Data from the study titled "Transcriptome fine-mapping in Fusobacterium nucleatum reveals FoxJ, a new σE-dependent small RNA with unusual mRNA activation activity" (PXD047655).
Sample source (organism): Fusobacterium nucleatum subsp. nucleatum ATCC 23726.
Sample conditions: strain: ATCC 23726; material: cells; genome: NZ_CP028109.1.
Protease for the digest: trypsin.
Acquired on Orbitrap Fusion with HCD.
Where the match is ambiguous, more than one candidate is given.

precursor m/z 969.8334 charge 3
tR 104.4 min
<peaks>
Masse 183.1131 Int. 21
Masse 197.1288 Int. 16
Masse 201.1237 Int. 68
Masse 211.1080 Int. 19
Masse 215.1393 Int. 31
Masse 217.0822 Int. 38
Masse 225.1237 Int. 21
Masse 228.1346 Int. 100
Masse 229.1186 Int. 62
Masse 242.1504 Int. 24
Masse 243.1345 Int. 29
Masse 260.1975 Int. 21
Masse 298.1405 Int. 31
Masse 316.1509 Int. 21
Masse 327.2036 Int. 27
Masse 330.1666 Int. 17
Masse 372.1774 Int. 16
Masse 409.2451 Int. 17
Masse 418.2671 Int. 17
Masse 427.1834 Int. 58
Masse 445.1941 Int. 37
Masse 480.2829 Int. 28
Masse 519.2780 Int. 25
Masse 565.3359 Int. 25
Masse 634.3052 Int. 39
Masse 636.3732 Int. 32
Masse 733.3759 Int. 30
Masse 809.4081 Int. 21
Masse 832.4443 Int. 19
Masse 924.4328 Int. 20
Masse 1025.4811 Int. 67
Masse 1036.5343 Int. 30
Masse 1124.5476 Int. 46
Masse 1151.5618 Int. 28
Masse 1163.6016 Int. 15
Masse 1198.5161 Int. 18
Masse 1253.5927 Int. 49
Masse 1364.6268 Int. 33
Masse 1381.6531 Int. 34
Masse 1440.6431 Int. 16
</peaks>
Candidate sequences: {"INVFTEDGSRNILEGVNNDAIGVAYVK": "60%", "other": "40%"}
Precursor neutral mass: 2906.478 Da
Fragment matches: b2-NH3 211.1080, b2 228.1346, int AIG 242.1504, b3 327.2036, y3 409.2451, y4 480.2829, y6 636.3732, y11 1163.6016
Probable second peptide in the scan: DISEIQEVTDEDFSAIK, charge 2, m/z 969.96; its peaks: b2 229.1186, y2 260.1975, b3 316.1509, y4 418.2671, b4 445.1941, y5 565.3359, y7 809.4081, y8 924.4328, y9 1025.4811, y10 1124.5476, y11 1253.5927, y12 1381.6531